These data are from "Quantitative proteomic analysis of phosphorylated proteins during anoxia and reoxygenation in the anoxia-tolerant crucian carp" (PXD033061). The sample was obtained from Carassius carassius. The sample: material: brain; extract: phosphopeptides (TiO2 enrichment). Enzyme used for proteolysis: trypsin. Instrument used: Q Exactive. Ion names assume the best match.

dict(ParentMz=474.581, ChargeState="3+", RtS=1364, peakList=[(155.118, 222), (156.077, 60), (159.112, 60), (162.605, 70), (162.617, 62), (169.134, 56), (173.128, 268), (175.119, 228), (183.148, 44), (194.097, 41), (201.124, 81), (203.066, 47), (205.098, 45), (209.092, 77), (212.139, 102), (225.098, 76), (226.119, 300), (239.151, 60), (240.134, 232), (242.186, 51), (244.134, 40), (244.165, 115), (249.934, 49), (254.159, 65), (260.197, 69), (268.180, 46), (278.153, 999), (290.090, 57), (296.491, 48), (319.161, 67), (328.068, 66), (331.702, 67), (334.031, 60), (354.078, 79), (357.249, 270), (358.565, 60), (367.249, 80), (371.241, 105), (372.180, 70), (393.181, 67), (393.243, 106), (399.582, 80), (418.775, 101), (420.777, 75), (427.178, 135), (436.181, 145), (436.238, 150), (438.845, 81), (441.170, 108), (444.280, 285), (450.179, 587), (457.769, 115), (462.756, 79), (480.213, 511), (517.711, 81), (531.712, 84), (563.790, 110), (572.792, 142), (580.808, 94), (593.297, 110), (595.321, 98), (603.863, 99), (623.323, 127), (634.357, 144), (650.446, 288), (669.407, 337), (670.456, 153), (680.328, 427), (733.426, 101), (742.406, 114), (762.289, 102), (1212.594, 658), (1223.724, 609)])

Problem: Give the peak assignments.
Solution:
- y2 +MK, 278.153
- y3 +D, 393.181
- y4 +S, 480.213
- y5 +I, 593.297
- y6 +S, 680.328
- y11^3+, 436.238
- b6, 742.406
- b10^2+, 572.792
- y10-H2O^2+, 580.808
- b2-H2O, 226.119
- b8-H2O^2+, 462.756
- b10-H2O^2+, 563.790

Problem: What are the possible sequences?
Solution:
  DKQKLESISDMK, probability 0.99